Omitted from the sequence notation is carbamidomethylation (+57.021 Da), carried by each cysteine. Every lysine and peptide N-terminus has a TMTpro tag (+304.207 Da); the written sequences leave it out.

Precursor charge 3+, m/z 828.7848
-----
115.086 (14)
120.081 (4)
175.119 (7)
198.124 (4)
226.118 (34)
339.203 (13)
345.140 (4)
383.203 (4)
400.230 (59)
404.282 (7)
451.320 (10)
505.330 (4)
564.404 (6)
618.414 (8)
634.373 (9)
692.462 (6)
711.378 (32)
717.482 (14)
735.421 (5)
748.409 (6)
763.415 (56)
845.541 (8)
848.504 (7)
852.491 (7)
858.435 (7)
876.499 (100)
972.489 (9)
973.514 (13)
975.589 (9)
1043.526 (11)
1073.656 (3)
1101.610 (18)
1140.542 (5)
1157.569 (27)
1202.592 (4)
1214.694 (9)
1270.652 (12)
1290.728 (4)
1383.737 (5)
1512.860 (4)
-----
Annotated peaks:
120.08  Imm-F
175.12  y1+
198.12  internal-PQ-CO
226.12  internal-PQ
339.20  internal-LPQ
383.20  y3-NH3+
400.23  y3+
404.28  b1+
505.33  b2+
634.37  b3+
711.38  y6+
735.42  a4+
763.42  b4+
848.50  a5+
876.50  b5+
972.49  y8+
1043.53  y9+
1101.61  b7+
1140.54  y10-NH3+
1157.57  y10+
1214.69  b8+
1270.65  y11+
1383.74  y12+
1512.86  b11+
Candidate: VTEELPQLINANFPVDPQR
Estimated confidence: almost certain
Formula: C105[13C]7H179N27[15N]2O34
Monoisotopic mass: 2483.3345 Da
Explained intensity: 78%
Protein's organism: Rattus norvegicus

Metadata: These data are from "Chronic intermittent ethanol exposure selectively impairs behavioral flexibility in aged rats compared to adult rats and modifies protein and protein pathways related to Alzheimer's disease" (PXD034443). Sample organism: Rattus norvegicus. Recorded for this sample: material: hippocampus; time: aged (70 weeks old at start); tmt mix: ethanol gavage and water gavage rats; fraction: 2. Cleaved with trypsin. For these measurements the instrument was Q Exactive HF.